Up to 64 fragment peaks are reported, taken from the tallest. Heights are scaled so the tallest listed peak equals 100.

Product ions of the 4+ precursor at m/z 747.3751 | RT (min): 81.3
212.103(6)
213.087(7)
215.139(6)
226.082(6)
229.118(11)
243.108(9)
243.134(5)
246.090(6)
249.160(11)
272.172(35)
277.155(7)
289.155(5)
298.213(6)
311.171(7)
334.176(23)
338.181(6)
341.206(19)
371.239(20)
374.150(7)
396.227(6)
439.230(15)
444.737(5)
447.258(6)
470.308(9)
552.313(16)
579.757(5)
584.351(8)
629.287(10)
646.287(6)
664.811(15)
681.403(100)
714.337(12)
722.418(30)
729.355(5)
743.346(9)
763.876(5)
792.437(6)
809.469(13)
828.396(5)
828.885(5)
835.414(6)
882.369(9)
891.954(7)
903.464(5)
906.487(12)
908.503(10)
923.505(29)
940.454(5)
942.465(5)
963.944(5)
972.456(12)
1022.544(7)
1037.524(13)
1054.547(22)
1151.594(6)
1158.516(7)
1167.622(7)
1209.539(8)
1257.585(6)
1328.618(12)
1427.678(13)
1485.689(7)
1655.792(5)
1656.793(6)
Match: AVYLGELSHDQDVVEYIMNQPNVVPR with an M+1 precursor
Estimated confidence: 0.90
Alternatives: -
Modified residues: none | Theoretical neutral mass: 2984.4702 Da | Intensity explained: 66% | Cleavages seen: 15 of 25 | Precursor neutral mass: 2985.471 Da (M+1 peak) | Residues whose order the peaks leave open: A1-Y3, G5-D12, P25-R26
Assigned peaks:
y6 681.40
y2 272.17
y8 923.51
b3 334.18
y9 1054.55
y3 371.24
y6(2+) 341.21
b12(2+) 664.81
b13 1427.68
y9-NH3 1037.52
y7 809.47
b12 1328.62
y8-NH3 906.49
b13(2+) 714.34
YL-CO internal 249.16
VE internal 229.12
y4 470.31
NQ internal 243.11
y5 584.35
YL internal 277.16
y10 1167.62
MNQ internal 374.15
PNV internal 311.17
MN internal 246.09
EL-CO internal 215.14
PN internal 212.10
y7-NH3 792.44
b15 13C 1656.79
b4 447.26
y16-NH3(2+) 942.47
b15(2+) 828.40
b14(2+) 763.88
b15 1655.79
EL internal 243.13
Likely interfering peptide: IAIPDFGTGAM[Oxidation]ENWGLITYR [z=3] - b3 298.21, y2 338.18, y3 439.23, y4 552.31, y6 722.42, y7 908.50, y8 1022.54

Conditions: The sample comes from Bos taurus. The sample: strain: German Holstein; material: kidney cortex and medulla; medium: total mixed ration, 15% crude protein. The proteins were cleaved with trypsin. Acquisition was done on Q Exactive HF.